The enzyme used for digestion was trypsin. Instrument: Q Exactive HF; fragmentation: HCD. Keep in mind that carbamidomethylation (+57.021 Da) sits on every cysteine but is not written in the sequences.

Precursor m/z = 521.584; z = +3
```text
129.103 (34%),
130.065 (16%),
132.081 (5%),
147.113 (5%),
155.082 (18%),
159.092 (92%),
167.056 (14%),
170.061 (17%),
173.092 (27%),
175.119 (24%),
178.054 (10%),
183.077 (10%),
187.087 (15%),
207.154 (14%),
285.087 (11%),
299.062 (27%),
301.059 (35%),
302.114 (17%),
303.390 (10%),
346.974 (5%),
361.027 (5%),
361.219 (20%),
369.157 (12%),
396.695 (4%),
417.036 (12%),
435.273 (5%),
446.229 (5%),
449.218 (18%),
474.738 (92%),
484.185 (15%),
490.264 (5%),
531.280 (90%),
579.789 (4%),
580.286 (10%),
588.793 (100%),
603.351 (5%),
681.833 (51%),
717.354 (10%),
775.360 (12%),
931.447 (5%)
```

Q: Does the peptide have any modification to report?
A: None to report.

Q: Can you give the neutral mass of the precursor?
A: From (m/z − 1.00728) × 3 we get 1561.730 Da.

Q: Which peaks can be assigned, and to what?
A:
immonium W	159.092
a2	173.092
y1	175.119
b2-H2O	183.077
int(WD)	302.114
y3	361.219
b3-H2O	369.157
y6^2+	396.695
y7^2+	446.229
y8^2+	474.738
b4-H2O	484.185
y9^2+	531.280
y10-H2O^2+	579.789
y10-NH3^2+	580.286
y10^2+	588.793
y11^2+	681.833
y12^2+	717.354
y8-NH3	931.447

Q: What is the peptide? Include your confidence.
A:
1. EAWDLGVCRDSVR | 0.99

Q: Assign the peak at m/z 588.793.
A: m/z: 588.793 | Ion: y10^2+ | Description: the last 10 residues (DLGVCRDSVR), charge 2+

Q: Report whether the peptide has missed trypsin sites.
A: 1 altogether: after R9.

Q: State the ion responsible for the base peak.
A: Peak m/z 588.793 -> y10^2+: the last 10 residues (DLGVCRDSVR), charge 2+.